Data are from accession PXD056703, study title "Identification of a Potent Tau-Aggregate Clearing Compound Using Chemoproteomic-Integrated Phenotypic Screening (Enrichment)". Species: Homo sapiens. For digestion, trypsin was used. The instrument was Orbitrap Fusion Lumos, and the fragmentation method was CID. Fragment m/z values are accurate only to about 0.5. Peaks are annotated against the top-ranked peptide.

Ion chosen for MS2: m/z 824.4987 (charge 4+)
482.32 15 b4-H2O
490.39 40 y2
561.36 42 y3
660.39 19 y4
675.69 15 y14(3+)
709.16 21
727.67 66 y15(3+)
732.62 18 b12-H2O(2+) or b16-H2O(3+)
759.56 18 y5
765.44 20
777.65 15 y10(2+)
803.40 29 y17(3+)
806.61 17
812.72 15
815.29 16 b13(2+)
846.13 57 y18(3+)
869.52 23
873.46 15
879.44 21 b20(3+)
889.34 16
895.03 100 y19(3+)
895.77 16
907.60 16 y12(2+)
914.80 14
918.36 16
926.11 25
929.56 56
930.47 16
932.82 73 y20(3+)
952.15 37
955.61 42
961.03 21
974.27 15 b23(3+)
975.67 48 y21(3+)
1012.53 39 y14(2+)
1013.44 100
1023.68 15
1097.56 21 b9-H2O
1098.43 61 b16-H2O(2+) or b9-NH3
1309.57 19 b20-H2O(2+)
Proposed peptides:
  EQLELFQNIRPLFINK[TMT6plex]PLIVVANK[TMT6plex], confident
Modifications: a TMT 6/10/11-plex tag on K16 and a TMT 6/10/11-plex tag on K24
Monoisotopic mass: 3293.9633 Da
Mass error: +0.7 ppm
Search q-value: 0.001
Protein match: GTP-binding protein 4 (GTPBP4, Q9BZE4)
Precursor neutral mass: 3293.966 Da
Residues whose order the peaks leave open: E1-L3, N8-I9, P11-L12, N15-I19